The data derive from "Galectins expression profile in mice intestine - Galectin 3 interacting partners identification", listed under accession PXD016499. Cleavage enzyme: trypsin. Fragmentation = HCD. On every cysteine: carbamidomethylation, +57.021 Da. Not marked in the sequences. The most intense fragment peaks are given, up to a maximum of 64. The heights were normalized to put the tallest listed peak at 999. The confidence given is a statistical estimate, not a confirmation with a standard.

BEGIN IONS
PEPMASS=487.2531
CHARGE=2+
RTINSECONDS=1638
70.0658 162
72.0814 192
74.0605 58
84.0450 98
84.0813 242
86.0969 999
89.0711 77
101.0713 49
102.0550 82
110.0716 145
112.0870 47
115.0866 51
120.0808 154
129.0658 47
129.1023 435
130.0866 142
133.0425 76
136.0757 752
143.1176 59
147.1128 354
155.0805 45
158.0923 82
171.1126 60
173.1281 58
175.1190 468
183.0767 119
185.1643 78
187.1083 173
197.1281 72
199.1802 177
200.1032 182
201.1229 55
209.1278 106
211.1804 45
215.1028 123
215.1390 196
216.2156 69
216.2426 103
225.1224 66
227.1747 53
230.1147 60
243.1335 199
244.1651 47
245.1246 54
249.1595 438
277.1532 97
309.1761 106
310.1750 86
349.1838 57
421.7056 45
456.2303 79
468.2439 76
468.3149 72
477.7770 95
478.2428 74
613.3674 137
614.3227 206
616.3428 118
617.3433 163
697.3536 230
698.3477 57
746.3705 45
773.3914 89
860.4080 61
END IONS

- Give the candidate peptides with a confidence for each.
  #1 LYTQSAYK (95%)

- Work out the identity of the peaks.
  m/z 86.0969: imm. L/I
m/z 136.0757: imm. Y
m/z 249.1595: a2
m/z 129.1023: y1-H2O
m/z 147.1128: y1
m/z 84.0813: imm. K-NH3
m/z 697.3536: y6
m/z 130.0866: y1-NH3
m/z 84.0450: imm. Q-NH3
m/z 277.1532: b2
m/z 310.1750: y2
m/z 468.2439: y4
m/z 478.2428: p-H2O^2
m/z 860.4080: y7
m/z 74.0605: imm. T
m/z 349.1838: y6^2
m/z 101.0713: imm. Q
m/z 421.7056: y7-H2O^2

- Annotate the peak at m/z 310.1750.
  Assignment for m/z 310.1750: y2, i.e. the last 2 residues (YK), charge 1+.

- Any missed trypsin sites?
  No, none.

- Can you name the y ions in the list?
  y1, y2, y4, y6 and y7.

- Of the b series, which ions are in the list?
  b2.